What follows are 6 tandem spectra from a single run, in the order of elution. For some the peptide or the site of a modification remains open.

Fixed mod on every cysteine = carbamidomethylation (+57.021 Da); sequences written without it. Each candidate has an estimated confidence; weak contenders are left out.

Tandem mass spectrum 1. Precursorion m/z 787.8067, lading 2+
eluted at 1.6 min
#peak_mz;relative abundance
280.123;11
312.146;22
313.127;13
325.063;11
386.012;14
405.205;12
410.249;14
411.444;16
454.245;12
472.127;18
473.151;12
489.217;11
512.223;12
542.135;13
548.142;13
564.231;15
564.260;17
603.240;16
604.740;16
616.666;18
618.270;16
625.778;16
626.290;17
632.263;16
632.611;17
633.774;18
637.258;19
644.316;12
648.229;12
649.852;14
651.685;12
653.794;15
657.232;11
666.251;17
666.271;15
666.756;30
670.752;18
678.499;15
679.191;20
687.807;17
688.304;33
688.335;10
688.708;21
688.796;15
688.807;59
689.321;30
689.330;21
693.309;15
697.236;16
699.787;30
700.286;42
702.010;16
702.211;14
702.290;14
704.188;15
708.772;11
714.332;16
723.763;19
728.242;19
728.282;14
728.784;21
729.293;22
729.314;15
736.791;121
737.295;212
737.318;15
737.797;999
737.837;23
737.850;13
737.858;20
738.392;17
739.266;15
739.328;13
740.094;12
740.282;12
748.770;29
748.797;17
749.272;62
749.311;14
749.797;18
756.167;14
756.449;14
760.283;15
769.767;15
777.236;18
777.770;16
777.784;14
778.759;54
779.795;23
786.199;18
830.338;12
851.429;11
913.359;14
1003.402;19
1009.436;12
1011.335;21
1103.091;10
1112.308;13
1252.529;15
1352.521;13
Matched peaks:
- 548.142: b5-H2O
- 564.260: y5
- 693.309: y6
- 913.359: b10-H3PO4
- 1009.436: y10
- 1011.335: b10
- 1252.529: y13-H2O
Peptide: S(ph)HSSSASSAESQDSK
Assignment confidence: 30%
Also possible: SHSSS(ph)ASSAESQDSK (10%); SHS(ph)SSASSAESQDSK (10%); SHSS(ph)SASSAESQDSK (5%)

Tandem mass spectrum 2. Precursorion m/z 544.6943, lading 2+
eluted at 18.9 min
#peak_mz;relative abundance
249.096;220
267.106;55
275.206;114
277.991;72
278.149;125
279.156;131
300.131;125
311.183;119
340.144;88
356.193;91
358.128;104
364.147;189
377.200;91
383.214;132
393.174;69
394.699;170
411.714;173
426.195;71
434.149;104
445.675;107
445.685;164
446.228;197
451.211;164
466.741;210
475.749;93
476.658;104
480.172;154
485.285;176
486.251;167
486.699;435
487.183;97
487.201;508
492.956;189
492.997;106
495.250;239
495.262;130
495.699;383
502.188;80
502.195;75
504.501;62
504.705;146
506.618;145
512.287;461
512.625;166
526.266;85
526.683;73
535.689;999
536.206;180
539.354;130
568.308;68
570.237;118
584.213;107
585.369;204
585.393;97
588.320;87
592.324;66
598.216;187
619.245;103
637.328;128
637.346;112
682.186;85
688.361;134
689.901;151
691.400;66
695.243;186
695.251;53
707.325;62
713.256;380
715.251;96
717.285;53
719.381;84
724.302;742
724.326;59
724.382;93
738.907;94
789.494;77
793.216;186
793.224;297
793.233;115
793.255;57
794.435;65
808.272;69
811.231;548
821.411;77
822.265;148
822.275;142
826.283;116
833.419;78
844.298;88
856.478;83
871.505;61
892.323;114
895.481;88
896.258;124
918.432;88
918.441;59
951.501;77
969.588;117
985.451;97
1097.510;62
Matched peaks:
- 249.096: b2-H2O
- 267.106: b2
- 278.149: y2
- 393.174: y3
- 480.172: y7²⁺
- 495.699: precursor-H3PO4²⁺
- 535.689: precursor-H2O²⁺
- 598.216: b5-H3PO4
- 713.256: b6-H3PO4
- 724.302: y6-H3PO4
- 793.216: b6-H2O
- 811.231: b6
- 822.275: y6
- 844.298: b7-H3PO4
Peptide: EHDS(ph)FDMK
Assignment confidence: 99%
Also possible: none in contention

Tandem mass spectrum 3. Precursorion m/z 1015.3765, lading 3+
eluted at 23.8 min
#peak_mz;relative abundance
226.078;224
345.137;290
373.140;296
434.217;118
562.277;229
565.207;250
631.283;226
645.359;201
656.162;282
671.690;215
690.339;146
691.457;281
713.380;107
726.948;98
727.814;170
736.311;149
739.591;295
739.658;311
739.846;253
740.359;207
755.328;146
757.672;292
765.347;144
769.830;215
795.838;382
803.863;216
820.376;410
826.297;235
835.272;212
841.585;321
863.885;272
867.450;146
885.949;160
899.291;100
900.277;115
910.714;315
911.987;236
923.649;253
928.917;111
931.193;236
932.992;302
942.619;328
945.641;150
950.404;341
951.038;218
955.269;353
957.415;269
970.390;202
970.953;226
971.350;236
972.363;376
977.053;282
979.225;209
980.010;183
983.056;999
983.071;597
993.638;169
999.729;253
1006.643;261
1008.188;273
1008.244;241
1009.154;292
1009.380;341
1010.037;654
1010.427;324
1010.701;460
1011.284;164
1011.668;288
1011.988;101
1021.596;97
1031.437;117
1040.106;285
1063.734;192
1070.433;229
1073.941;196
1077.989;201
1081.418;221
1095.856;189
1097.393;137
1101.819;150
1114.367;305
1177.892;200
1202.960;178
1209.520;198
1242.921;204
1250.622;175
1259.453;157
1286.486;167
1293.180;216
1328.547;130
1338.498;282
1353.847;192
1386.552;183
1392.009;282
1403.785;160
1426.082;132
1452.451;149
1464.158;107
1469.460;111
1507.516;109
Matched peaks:
- 226.078: b2-H2O
- 345.137: a3
- 373.140: b3
- 434.217: y3
- 562.277: y4
- 690.339: y5
- 803.863: y12²⁺
- 971.350: b16-H3PO4²⁺
- 1009.380: precursor-H2O³⁺
- 1177.892: b18²⁺
- 1392.009: y21-H2O²⁺
- 1469.460: b12-H3PO4
Peptide: NEETS(ph)EES(ph)QEDEKQDTWEQQQMR
Assignment confidence: 45%
Also possible: NEET(ph)SEES(ph)QEDEKQDTWEQQQMR (15%); NEET(ph)S(ph)EESQEDEKQDTWEQQQMR (15%)

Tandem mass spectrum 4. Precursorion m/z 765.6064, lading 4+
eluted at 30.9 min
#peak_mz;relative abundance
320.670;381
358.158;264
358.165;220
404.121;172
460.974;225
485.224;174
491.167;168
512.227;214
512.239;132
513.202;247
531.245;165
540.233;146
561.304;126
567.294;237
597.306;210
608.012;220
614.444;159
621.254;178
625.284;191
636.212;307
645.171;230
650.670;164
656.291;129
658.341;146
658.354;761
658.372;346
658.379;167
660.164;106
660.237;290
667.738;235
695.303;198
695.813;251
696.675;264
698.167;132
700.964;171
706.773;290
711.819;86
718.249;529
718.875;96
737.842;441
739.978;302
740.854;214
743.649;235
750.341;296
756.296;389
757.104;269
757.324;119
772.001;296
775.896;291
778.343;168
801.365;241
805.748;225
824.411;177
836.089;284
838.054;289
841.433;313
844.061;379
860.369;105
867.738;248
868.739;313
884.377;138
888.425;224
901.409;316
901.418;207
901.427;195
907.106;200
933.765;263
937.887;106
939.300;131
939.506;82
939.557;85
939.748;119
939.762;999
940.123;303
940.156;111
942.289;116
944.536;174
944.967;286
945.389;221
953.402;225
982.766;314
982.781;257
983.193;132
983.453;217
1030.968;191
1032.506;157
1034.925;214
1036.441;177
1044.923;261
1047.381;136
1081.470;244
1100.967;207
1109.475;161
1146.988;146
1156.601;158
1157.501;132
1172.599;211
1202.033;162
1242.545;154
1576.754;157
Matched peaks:
- 320.670: y6-H2O²⁺
- 358.158: b3
- 512.239: b5-H2O
- 561.304: y5
- 658.354: y6
- 739.978: b21³⁺
- 801.365: b23³⁺
- 844.061: y24³⁺
- 860.369: b9
- 867.738: y25³⁺
- 888.425: y16²⁺
- 901.418: y26³⁺
- 939.506: y18-H3PO4²⁺
- 939.762: y27³⁺
- 944.967: y17²⁺
- 982.781: y28³⁺
- 1100.967: b21-NH3²⁺
- 1109.475: b21²⁺
- 1157.501: b22-NH3²⁺
Peptide: LEDTAGDTGHSSLEAPRS(ph)PDTLAPVASER
Assignment confidence: 65%
Also possible: LEDTAGDTGHSSLEAPRSPDT(ph)LAPVASER (20%)

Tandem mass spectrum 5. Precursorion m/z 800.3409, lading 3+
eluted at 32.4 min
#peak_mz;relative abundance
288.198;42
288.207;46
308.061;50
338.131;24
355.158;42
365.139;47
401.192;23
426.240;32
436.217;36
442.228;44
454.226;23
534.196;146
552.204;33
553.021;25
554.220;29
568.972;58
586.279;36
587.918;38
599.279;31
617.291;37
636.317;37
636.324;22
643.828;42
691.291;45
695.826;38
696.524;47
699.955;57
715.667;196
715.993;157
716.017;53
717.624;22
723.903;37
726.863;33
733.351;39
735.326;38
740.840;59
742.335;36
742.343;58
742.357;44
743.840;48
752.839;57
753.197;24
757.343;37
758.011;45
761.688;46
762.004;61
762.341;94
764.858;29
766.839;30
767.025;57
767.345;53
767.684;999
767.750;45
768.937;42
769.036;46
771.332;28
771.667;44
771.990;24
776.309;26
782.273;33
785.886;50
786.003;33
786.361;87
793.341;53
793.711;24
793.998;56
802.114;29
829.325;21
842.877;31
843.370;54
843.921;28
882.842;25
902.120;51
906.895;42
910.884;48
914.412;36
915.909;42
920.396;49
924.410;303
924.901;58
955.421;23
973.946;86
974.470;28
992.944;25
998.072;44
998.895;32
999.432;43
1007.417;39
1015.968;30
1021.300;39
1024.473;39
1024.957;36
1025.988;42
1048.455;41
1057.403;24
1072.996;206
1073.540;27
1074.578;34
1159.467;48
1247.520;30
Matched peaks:
- 288.207: y2
- 355.158: b4-H3PO4
- 442.228: int. PTDK
- 454.226: b5-H3PO4
- 534.196: b5-H2O
- 552.204: b5
- 617.291: b6-H3PO4
- 715.667: y18³⁺
- 742.343: y12²⁺
- 767.684: precursor-H3PO4³⁺
- 771.332: y19³⁺
- 771.667: y19³⁺ isotope
- 829.325: b7
- 842.877: y14²⁺
- 882.842: b15²⁺
- 915.909: y15-NH3²⁺
- 924.410: y15²⁺
- 973.946: y16²⁺
- 998.895: b17²⁺
- 1007.417: b18-H3PO4²⁺
- 1015.968: y17-NH3²⁺
- 1024.473: y17²⁺
- 1072.996: y18²⁺
Peptide: SS(ph)PTVYNSPTDKEDYMTDLR
Assignment confidence: 70%
Also possible: S(ph)SPTVYNSPTDKEDYMTDLR (25%)

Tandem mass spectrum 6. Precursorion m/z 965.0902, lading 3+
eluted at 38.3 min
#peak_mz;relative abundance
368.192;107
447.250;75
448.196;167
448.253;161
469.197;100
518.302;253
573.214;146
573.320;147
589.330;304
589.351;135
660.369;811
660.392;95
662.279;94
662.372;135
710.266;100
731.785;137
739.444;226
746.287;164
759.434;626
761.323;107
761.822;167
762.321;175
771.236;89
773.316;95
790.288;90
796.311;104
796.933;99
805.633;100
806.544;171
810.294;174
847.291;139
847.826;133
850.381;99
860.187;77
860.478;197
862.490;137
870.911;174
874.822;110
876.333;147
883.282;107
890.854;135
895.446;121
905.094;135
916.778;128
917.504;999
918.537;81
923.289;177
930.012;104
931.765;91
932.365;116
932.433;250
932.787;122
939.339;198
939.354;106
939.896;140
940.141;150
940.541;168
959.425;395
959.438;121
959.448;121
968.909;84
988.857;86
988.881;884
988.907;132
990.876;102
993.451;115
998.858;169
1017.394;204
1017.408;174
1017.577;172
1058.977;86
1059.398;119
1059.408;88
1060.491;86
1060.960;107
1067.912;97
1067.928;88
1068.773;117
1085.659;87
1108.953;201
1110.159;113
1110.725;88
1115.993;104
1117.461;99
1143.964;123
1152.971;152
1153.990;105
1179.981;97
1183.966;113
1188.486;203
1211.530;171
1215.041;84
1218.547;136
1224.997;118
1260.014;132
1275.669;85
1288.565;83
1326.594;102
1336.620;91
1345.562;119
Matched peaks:
- 447.250: y5
- 518.302: y6
- 573.320: y13²⁺
- 589.330: y7
- 660.369: y8
- 710.266: b13²⁺
- 759.434: y9
- 761.323: b15-H3PO4²⁺
- 761.822: b15-H3PO4²⁺ isotope
- 762.321: b15-H3PO4²⁺ 2nd isotope
- 810.294: b15²⁺
- 860.478: y10
- 874.822: b16²⁺
- 917.504: y11
- 932.433: precursor-H3PO4³⁺
- 939.339: b17²⁺
- 939.896: b18-H3PO4²⁺
- 959.425: precursor-NH3³⁺
- 988.881: b18²⁺
- 1017.394: b19²⁺
- 1059.398: b20-NH3²⁺
- 1067.912: b20²⁺
- 1108.953: b21-NH3²⁺
- 1117.461: b21²⁺
- 1143.964: b22-H2O²⁺
- 1152.971: b22²⁺
- 1179.981: b23-NH3²⁺
- 1183.966: y24²⁺
- 1188.486: b23²⁺
- 1345.562: b27²⁺
Peptide: AISVRGDS(ph)EEAS(ph)GAEEEVGTVAAAATAGK
Assignment confidence: 35%
Also possible: AIS(ph)VRGDS(ph)EEASGAEEEVGTVAAAATAGK (30%); AIS(ph)VRGDSEEAS(ph)GAEEEVGTVAAAATAGK (20%)

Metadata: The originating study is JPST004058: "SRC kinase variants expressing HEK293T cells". Organism: Homo sapiens. The sample: strain: HEK293T; material: cell lysate; extract: TiO2 phosphopeptide enrichment; genotype: GFP only (control). Proteins were proteolysed with trypsin.